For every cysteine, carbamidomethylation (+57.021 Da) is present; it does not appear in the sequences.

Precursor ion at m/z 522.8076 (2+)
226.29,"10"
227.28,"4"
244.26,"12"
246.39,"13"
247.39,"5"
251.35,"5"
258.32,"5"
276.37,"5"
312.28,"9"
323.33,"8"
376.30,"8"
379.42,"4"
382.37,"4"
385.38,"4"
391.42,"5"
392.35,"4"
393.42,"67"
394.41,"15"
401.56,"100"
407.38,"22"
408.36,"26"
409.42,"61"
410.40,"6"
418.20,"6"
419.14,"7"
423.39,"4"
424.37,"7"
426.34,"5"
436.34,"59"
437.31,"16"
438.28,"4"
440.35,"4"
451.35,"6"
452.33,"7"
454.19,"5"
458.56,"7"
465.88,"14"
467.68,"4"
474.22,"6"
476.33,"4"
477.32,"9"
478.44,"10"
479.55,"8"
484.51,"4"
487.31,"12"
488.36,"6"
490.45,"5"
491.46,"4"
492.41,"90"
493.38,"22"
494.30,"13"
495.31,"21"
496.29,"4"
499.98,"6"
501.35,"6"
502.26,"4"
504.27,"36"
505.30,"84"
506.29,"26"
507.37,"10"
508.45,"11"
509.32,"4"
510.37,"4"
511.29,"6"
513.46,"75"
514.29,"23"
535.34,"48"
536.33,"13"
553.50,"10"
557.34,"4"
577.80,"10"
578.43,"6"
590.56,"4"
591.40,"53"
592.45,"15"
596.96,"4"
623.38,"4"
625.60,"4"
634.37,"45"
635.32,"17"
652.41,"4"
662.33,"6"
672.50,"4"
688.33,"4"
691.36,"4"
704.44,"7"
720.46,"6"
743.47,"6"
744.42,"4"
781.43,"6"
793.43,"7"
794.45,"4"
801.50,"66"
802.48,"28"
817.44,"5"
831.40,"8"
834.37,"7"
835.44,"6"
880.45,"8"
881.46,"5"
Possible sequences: {"ENPIVVFVK": 0.99}
PTMs: none | Formula: C50H81N11O13 | Calculated monoisotopic mass: 1043.6015 Da | Precursor error: -0.8 ppm | Bonds covered: 6 of 8 | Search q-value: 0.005 | Observed mass: 1043.601 Da | Residues the ladder does not order: E1-N2, V8-K9
Ions assigned: 246.39 = y2; 393.42 = y3; 492.41 = y4; 591.40 = y5; 704.44 = y6; 801.50 = y7; 401.56 = y7++; 244.26 = b2; 454.19 = b4; 553.50 = b5; 652.41 = b6; 376.30 = y3-NH3; 226.29 = b2-H2O; 323.33 = b3-H2O; 436.34 = b4-H2O; 535.34 = b5-H2O; 634.37 = b6-H2O; 781.43 = b7-H2O; 880.45 = b8-H2O; 513.46 = parent-H2O++; 394.41 = y3 M+1; 437.31 = b4-H2O M+1; 493.38 = y4 M+1; 592.45 = y5 M+1; 635.32 = b6-H2O M+1; 802.48 = y7 M+1

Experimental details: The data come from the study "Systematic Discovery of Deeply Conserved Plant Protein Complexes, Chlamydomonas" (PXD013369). The sample comes from Chlamydomonas reinhardtii. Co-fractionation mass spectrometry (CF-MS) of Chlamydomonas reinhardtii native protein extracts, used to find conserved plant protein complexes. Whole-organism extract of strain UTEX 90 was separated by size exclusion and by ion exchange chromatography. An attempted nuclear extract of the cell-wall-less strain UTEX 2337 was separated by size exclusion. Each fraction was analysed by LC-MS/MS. Conditions of this sample: run type: fraction series; material: whole cells; fraction: 50. Enzyme: trypsin. Acquired with CID fragmentation. The fragment scans are low resolution (about ±0.5 m/z).